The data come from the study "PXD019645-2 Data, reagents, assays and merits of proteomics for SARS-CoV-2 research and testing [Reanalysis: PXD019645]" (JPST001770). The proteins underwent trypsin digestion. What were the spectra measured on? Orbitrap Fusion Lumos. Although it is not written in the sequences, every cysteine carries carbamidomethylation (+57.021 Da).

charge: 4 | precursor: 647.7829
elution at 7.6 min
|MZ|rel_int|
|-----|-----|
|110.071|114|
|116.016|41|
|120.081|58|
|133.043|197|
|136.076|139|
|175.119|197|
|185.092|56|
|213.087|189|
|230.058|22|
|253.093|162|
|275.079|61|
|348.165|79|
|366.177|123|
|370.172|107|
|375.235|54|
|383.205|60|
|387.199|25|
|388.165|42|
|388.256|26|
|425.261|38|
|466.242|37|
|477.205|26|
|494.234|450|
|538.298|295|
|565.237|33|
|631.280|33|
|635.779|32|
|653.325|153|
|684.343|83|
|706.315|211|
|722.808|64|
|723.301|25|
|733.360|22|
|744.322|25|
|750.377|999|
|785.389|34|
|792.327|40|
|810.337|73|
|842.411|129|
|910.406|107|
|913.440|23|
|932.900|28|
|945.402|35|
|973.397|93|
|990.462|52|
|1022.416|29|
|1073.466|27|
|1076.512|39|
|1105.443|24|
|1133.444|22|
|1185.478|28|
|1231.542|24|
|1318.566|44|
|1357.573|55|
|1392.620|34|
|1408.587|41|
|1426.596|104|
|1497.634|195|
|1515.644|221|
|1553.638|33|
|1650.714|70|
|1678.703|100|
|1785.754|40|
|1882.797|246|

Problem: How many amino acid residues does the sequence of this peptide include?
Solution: 23 amino acid residues.

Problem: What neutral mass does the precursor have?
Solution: The expression (m/z − 1.00728) × 4 evaluates to 2587.102 Da.

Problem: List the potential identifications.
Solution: {"HDLQPDPGDGTHSSAYCPDYTVR": "99%"}

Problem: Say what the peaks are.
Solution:
175.119	y1
375.235	y3
538.298	y4
653.325	y5
750.377	y6
910.406	y7
1073.466	y8
1231.542	y10
1318.566	y11
1785.754	y16
1882.797	y17
253.093	b2
366.177	b3
494.234	b4
706.315	b6
635.779	b12++
1357.573	b13
722.808	b14++
1515.644	b15
1678.703	b16
932.900	y17-H2O++
348.165	b3-H2O
477.205	b4-NH3
1426.596	b14-H2O
1497.634	b15-H2O
466.242	a4
1650.714	a16
185.092	PD-CO internal
213.087	PD internal
565.237	PGDGTH internal
110.071	H immonium
133.043	C(cam) immonium
136.076	Y immonium
Apparently also in the isolation window: CNLCGEESFGTGSDHLR [z=3] - b2 275.079, b3 388.165, y3 425.261, y6 684.343, y7 785.389, y8 842.411, y10 1076.512